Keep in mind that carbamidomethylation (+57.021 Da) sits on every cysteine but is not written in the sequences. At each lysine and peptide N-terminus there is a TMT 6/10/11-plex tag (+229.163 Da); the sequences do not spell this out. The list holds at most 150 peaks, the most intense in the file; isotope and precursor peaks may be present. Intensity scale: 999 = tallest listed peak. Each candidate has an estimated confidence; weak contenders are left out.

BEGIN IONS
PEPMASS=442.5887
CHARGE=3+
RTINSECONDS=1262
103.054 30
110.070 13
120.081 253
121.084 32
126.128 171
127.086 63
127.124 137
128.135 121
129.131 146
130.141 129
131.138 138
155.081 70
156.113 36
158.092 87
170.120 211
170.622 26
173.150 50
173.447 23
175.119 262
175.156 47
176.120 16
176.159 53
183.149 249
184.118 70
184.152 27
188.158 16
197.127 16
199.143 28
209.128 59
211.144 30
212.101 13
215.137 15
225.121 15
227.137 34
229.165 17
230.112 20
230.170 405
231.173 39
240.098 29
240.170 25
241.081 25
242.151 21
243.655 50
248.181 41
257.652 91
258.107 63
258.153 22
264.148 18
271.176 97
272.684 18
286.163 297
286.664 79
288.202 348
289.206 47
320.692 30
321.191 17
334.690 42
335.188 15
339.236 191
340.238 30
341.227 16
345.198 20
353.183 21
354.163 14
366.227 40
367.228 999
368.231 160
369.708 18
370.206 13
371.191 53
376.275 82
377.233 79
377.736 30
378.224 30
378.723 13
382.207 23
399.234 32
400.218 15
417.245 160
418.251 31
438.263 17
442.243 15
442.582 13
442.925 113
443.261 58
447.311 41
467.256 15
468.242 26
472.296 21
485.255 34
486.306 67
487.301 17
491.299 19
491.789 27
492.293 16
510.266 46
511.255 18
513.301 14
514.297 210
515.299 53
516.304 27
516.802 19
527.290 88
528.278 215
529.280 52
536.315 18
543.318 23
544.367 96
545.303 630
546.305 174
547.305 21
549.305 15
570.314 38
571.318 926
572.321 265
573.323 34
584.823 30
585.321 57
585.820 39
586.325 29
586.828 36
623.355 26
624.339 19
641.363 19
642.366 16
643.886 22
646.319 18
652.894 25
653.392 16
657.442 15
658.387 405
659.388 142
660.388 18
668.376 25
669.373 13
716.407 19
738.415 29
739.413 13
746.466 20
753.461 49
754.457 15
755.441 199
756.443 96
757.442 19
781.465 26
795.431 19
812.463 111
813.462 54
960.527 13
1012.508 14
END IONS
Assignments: y1 +R (175.12), y2 +L (288.20), y3 +E (417.25), y3++ (209.13), y4 +Q (545.30), y5 +I (658.39), y6 +P (755.44), y6++ (378.22), y7 +G (812.46), b1 +H (367.23), b1++ (184.12), b2 +F (514.30), b2++ (257.65), b3 +G (571.32), b3++ (286.16), b4 +P (668.38), b4++ (334.69), y1-NH3 (158.09), y2-NH3 (271.18), y3-H2O (399.23), y3-NH3 (400.22), y4-H2O (527.29), y4-NH3 (528.28), y4-H2O++ (264.15), y5-NH3 (641.36), y5-H2O++ (320.69), y6-NH3 (738.42), y6-NH3++ (369.71), y7-NH3 (795.43), a1 (339.24), a2 (486.31), a3 (543.32), int(GP-CO) (127.09), int(GP) (155.08), int(PI-CO) (183.15), int(PI) (211.14), int(QE-CO) (230.11), int(QE-H2O) (240.10), int(IQ) (242.15), int(QE) (258.11), int(IQE-H2O) (353.18), int(IQE) (371.19), int(PIQE) (468.24), Imm-H (110.07), Imm-F (120.08), tag ion (230.17), tag reporter (126.13), tag reporter (127.12), tag reporter (128.14), tag reporter (129.13), tag reporter (130.14), tag reporter (131.14), Imm-F M+1 (121.08), int(PI-CO) M+1 (184.15), tag ion M+1 (231.17), b2++ M+1 (258.15), b3++ M+1 (286.66), y2 M+1 (289.21), y5-H2O++ M+1 (321.19), b4++ M+1 (335.19), a1 M+1 (340.24), b1 M+1 (368.23), y6-NH3++ M+1 (370.21), y6++ M+1 (378.72), y3 M+1 (418.25), b2 M+1 (515.30), b2 M+2 (516.30), y4-NH3 M+1 (529.28), y4 M+1 (546.31), y4 M+2 (547.31), b3 M+1 (572.32), b3 M+2 (573.32), y5-NH3 M+1 (642.37), y5 M+1 (659.39), y5 M+2 (660.39), b4 M+1 (669.37), y6-NH3 M+1 (739.41), y6 M+1 (756.44), y6 M+2 (757.44), y7 M+1 (813.46)
Candidate peptides:
1. HFGPIQELR: 0.99
Modified residues: only the fixed ones; Calculated monoisotopic mass: 1324.7455 Da; Error: -0.9 ppm; Share of listed intensity explained: 81%

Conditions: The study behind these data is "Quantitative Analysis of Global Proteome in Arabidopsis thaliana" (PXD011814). Origin (species): Arabidopsis thaliana. Recorded for this sample: material: seedling. Digested with trypsin. The instrument was Q Exactive, and the fragmentation method was HCD.